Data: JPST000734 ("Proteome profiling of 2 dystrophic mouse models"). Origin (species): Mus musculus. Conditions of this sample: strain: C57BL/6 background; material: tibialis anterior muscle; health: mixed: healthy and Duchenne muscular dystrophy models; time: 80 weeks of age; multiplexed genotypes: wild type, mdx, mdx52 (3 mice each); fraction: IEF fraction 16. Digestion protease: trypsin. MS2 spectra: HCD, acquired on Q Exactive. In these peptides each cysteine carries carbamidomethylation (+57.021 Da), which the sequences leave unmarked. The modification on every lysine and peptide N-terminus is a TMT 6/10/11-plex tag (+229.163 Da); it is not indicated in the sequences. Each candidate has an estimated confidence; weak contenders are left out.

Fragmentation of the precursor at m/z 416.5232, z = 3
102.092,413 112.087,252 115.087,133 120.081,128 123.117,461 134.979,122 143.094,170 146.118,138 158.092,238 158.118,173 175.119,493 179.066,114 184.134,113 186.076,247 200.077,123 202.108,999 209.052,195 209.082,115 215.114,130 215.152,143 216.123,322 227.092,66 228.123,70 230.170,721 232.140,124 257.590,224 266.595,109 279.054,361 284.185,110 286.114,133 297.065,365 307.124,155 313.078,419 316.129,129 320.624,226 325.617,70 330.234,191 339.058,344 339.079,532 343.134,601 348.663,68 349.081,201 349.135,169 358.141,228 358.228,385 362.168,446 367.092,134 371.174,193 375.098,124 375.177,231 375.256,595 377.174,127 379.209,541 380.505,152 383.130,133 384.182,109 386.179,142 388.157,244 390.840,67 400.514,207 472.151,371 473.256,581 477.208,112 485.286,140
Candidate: QDGSVDFGR with a calcium ion in place of two protons (+37.947 Da) (unlocalised), probability 90%
Observed mass: 1246.548 Da
Peak assignments: 112.09 R-NH3 immonium | 120.08 F immonium | 158.09 y1-NH3 | 175.12 y1 | 215.11 y2-NH3 | 230.17 tag ion | 232.14 y2 | 257.59 y4-H2O++ | 266.60 y4++ | 307.12 y5-H2O++ | 316.13 y5++ | 330.23 a1 | 358.23 b1 | 379.21 y3 | 388.16 y7++ | 473.26 b2